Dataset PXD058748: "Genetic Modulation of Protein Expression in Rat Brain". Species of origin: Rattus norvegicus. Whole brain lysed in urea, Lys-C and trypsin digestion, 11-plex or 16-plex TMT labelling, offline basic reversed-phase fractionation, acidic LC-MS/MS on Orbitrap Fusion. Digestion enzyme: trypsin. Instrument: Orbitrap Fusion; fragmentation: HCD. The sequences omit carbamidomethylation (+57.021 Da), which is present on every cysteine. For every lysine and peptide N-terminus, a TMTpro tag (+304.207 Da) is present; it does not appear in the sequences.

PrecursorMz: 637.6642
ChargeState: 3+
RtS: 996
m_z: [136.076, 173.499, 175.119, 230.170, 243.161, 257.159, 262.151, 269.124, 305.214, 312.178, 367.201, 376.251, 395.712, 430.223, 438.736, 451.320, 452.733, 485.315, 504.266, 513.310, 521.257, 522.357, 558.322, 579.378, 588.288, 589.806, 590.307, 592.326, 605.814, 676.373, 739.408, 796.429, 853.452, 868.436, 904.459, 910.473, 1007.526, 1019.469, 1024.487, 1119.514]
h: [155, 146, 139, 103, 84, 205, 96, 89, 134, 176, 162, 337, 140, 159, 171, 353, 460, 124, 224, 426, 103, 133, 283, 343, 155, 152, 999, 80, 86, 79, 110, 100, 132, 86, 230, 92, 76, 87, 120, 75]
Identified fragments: 451.320 y1 +K | 522.357 y2 +A | 579.378 y3 +G | 739.408 y4 +C | 796.429 y5 +G | 853.452 y6 +G | 910.473 y7 +G | 1007.526 y8 +P | 504.266 y8++ | 376.251 b1 +A | 513.310 b2 +H | 257.159 b2++ | 676.373 b3 +Y | 367.201 b4++ +G | 395.712 b5++ +G | 904.459 b6 +N | 452.733 b6++ | 521.257 b8-NH3++ | 485.315 a2 | 269.124 internal-GNP | 136.076 immonium Y | 305.214 whole tag
Top candidate: AHYGGNPGGGCGAK - very high, 99%
PTMs: only the fixed ones; Formula: C69[13C]14H129N21[15N]4O24S; Monoisotopic mass: 1909.9714 Da; Mass error: -0.3 ppm; Intensity explained: 57%; Backbone bonds with an ion: 13 of 13; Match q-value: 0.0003